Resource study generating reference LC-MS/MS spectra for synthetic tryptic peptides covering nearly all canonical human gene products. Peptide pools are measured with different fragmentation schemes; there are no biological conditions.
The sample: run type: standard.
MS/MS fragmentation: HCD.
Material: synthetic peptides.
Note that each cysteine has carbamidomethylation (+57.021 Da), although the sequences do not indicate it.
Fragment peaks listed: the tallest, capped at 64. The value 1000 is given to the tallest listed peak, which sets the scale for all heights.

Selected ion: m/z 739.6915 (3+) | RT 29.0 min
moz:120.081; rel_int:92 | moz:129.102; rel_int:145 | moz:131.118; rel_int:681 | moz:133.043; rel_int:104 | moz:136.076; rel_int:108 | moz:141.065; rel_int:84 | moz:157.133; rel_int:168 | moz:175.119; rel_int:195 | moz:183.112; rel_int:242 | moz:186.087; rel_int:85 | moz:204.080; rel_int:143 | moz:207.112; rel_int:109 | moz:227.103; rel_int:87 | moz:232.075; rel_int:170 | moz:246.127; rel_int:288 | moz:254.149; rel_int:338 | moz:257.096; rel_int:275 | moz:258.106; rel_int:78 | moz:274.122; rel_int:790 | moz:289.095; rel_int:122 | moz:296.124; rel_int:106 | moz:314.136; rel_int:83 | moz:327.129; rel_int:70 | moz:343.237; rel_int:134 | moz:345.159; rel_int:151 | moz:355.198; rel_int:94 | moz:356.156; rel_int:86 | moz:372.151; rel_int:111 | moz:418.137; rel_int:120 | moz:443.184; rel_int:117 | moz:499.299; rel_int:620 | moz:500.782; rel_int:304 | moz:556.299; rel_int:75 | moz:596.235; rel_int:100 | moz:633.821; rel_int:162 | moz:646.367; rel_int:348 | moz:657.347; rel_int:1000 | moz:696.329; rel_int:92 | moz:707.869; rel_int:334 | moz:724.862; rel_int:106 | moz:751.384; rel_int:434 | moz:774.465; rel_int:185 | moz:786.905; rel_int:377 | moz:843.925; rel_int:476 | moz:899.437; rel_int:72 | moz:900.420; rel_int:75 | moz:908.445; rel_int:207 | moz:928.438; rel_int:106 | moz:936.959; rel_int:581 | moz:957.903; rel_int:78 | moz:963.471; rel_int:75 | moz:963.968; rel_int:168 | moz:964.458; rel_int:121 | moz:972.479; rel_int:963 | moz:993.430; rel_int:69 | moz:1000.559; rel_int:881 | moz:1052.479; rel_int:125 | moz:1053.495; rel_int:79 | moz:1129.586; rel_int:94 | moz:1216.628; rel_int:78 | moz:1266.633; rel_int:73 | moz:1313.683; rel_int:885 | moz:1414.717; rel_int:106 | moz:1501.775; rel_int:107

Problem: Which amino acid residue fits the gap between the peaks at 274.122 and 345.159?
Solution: The gap equals 71.037 and corresponds to alanine (A), which has a residue mass of 71.037.

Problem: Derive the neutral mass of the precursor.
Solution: 2216.053 Da, the result of (m/z minus 1.00728) times 3.

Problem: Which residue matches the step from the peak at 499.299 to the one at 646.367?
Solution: The difference is 147.068, which corresponds to phenylalanine (F), residue mass 147.068.

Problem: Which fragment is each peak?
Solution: 175.12: y1; 499.30: y4; 646.37: y5; 774.47: y6; 1000.56: y8; 500.78: y8 2+; 1216.63: y10; 1313.68: y11; 657.35: y11 2+; 707.87: y12 2+; 1501.78: y13; 751.38: y13 2+; 786.91: y14 2+; 843.93: y15 2+; 908.45: y16 2+; 936.96: y17 2+; 972.48: y18 2+; 274.12: b2; 345.16: b3; 556.30: y9-H2O 2+; 899.44: y16-H2O 2+; 928.44: y17-NH3 2+; 963.47: y18-H2O 2+; 963.97: y18-NH3 2+; 246.13: a2; 186.09: int(NA); 204.08: int(CA-CO); 227.10: int(EP); 232.08: int(CA); 258.11: int(AGE); 289.10: int(CAG); 296.12: int(PSE-H2O); 314.14: int(PSE); 355.20: int(PEK); 372.15: int(AGEN); 418.14: int(CAGE); 120.08: immonium F; 133.04: immonium C(cam)

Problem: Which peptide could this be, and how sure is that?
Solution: LCAGENASTPSEPEKFPQVR
Estimated confidence: firm